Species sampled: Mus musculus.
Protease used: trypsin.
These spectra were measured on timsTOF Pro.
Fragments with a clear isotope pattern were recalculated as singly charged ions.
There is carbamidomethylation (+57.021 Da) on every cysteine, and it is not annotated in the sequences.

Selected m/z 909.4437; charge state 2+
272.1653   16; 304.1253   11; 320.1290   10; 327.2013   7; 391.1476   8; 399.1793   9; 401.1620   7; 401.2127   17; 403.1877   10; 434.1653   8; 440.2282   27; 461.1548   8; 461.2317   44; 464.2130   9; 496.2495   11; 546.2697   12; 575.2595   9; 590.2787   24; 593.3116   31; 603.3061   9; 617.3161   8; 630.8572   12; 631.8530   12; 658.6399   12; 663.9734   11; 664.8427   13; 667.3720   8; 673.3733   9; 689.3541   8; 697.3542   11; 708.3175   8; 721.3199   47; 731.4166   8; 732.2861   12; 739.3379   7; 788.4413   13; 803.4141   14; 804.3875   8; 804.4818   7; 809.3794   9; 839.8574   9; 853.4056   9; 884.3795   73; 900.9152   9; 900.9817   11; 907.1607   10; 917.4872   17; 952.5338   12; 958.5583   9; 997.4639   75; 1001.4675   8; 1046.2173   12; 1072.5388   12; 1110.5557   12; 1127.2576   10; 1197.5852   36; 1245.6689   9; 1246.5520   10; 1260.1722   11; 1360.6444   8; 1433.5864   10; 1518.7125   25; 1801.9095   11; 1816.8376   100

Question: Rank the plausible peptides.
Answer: LWTGYSLLYMEGQEK
Confidence: 99%

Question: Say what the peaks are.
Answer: y4+ (461.23), y5+ +E (590.28), y6+ +M (721.32), y7+ +Y (884.38), y8+ +L (997.46), y9+ +L (1110.56), y10+ +S (1197.59), y11+ +Y (1360.64), y13+ +TG (1518.71), b3+ +LWT (401.21), b4-H2O+ (440.23), b7-H2O+ (803.41), precursor-NH3++ (900.92)